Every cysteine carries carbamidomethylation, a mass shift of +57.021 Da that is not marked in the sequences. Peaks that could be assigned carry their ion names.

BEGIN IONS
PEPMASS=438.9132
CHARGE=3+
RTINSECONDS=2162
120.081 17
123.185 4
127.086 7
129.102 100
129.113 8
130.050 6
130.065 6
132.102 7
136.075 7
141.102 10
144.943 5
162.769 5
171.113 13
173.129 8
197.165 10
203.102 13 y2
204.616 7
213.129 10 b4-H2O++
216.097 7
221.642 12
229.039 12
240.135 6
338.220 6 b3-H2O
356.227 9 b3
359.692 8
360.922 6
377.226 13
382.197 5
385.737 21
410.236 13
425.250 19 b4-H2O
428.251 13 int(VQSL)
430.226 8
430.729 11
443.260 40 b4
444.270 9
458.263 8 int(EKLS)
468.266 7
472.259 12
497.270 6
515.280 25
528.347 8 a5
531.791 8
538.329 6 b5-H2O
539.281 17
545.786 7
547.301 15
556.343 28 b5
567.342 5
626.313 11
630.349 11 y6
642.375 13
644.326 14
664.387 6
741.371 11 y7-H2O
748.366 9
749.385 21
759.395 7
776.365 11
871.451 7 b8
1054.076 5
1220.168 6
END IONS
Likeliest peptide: KVQSLEGEKLSP
P(correct): 99%
Monoisotopic mass: 1313.7191 Da; Precursor mass error: -1.0 ppm; Bond coverage: 6 of 11; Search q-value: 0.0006; From protein: Microtubule-associated protein 1B (MAP1B, P46821); Organism: Homo sapiens

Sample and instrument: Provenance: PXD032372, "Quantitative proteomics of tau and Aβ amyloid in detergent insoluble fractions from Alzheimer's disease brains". Sample from Homo sapiens. Sarkosyl-insoluble pellets from frontal cortex of Alzheimer's disease brains were analysed by quantitative proteomics to measure amyloid-beta and tau peptides and their modifications. All runs are from AD brains; there is no control group. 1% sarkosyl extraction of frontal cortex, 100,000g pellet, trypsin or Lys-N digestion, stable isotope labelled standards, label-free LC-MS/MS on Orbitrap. Sample conditions: material: frontal cortex; clinical group: Alzheimer's disease. The proteins were cleaved with Lys-N. Instrument used: Orbitrap Eclipse. Fragmentation used: HCD.